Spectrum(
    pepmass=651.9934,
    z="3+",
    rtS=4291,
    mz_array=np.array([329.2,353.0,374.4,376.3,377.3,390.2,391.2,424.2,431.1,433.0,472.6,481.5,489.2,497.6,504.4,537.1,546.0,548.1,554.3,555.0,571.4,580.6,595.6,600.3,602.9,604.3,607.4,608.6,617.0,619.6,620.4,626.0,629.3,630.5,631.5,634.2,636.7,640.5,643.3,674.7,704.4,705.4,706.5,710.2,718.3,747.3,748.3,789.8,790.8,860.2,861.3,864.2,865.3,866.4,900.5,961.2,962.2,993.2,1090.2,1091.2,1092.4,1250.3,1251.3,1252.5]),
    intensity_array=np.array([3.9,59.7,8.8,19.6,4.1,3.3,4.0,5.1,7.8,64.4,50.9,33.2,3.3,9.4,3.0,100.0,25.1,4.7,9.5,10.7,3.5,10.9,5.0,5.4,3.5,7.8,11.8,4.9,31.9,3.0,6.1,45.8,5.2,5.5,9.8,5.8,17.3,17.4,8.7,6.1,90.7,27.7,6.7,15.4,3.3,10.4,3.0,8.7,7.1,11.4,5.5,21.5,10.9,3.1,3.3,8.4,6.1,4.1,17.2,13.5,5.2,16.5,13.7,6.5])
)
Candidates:
- (+229.16)-C(+57.02)PLM(+15.99)LTEC(+57.02)PAC(+57.02)K(+229.16) (99%)
Chemical formula: C76[13C]8H142N18[15N]2O24S4
Monoisotopic mass: 1952.9598 Da
Precursor error: -0.7 ppm
Explained intensity: 63%
Bonds covered: 10 of 11
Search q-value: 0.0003
Taxon: Homo sapiens
Marked peaks: 376.3 y1, 607.4 y3, 704.4 y4, 353.0 y4++, 864.2 y5, 433.0 y5++, 993.2 y6, 497.6 y6++, 604.3 y8++, 390.2 b1, 600.3 b3, 747.3 b4, 860.2 b5, 961.2 b6, 481.5 b6++, 1090.2 b7, 546.0 b7++, 1250.3 b8, 626.0 b8++, 710.2 b10++, 789.8 b11++, 617.0 b8-H2O++, 377.3 y1 isotope, 705.4 y4 isotope, 748.3 b4 isotope, 861.3 b5 isotope, 865.3 y5 isotope, 962.2 b6 isotope, 1091.2 b7 isotope, 1251.3 b8 isotope

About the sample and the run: Organism: Homo sapiens. Conditions of this sample: run type: fraction series; material: hiPSC-derived pancreatic endocrine cells and adult pancreatic islets (mixed in TMT pool); extract: basic pH reversed-phase peptide fraction. Proteins were digested with trypsin. Note that the data were acquired on Orbitrap Fusion with CID fragmentation. Expect fragment mass errors of up to 0.5 m/z.